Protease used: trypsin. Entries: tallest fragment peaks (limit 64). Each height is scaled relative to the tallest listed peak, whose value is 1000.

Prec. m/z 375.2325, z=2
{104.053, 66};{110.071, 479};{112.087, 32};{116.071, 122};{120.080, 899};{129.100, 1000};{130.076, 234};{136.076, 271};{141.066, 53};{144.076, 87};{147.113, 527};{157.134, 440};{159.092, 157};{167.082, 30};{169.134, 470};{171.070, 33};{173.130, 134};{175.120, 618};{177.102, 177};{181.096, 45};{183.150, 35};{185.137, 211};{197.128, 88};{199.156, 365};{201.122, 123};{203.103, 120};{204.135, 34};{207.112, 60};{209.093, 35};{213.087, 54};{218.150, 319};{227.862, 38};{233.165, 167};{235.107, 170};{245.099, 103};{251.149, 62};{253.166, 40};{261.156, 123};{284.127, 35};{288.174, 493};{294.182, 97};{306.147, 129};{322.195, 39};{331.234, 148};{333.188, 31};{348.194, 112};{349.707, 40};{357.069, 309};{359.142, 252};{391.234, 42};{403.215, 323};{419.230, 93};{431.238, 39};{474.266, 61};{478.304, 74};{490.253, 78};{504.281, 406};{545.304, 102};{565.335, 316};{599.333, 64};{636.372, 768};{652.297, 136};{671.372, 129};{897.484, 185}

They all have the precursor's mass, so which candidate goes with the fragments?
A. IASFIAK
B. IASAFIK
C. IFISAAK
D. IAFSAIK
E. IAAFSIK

Selected: A, IASFIAK.

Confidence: confident
Peak labels:
imm. F: 120.080
y1: 147.113
a2: 157.134
y2-NH3: 201.122
y2: 218.150
internal ASF: 306.147
y3: 331.234
internal SFI: 348.194
a4: 391.234
b4: 419.230
y4: 478.304
y5: 565.335
y6: 636.372